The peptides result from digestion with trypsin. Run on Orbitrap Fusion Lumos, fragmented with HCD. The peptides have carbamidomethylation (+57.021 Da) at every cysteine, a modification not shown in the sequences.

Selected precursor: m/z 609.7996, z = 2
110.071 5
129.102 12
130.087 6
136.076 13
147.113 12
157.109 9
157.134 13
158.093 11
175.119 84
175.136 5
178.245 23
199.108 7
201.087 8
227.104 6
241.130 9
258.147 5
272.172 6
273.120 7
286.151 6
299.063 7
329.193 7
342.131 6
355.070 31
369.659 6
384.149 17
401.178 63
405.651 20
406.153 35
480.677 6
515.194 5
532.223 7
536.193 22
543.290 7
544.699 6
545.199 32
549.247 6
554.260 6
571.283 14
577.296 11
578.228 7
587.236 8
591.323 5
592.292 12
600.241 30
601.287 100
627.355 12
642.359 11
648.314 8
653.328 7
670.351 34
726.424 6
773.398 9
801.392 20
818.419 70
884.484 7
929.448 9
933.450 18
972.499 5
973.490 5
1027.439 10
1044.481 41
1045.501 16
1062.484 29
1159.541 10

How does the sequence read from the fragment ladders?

Precursor m/z = 609.7996, charge = 2+, neutral mass = 1217.585 Da.

The y ions, taken from the C-terminus, build up from water plus a proton (19.018):
y1 175.119: +156.101 = R
y? 549.247: +374.128 = an unassigned stretch
y? 648.314: +99.067 = V
y? 818.419: +170.105 = a gap that could be A + V, or G + L/I
y? 933.450: +115.031 = D
y? 1062.484: +129.034 = E
How far from the last y ion to MH+? 156.11 = R

b series, reading in from the N-terminus, initial value a proton (1.007):
b2 286.151: +285.144 = a gap that could be E + R, or V + W
b3 401.178: +115.027 = D
b5 571.283: +170.105 = a gap that could be A + V, or G + L/I
b6 670.351: +99.068 = V
b7 801.392: +131.041 = M
b8 929.448: +128.056 = Q
b9 1044.481: +115.033 = D
What is left from the last b ion to MH+ less water: 156.10 = R

Partial sequence: RED{170.105}VMQDR.

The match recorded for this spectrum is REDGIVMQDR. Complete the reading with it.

170.105 = GI (calculated 170.106)
Total: 1217.582 Da calculated, 1217.585 Da from the precursor.

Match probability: 99%
Assigned peaks: 601.287 parent-NH3++ | 175.119 y_1+ | 818.419 y_7+ | 401.178 b_3+ | 1044.481 b_9+ | 670.351 b_6+ | 1062.484 y_9+ | 801.392 b_7+ | 933.450 y_8+ | 384.149 b_3-NH3+ | 571.283 b_5+ | 642.359 a_6+ | 158.093 y_1-NH3+ | 773.398 a_7+ | 929.448 b_8+ | 157.109 y_1-H2O+ | 648.314 y_5+ | 273.120 y_2-NH3+ | 532.223 y_4-NH3+ | 653.328 b_6-NH3+ | 543.290 a_5+ | 286.151 b_2+ | 554.260 b_5-NH3+ | 549.247 y_4+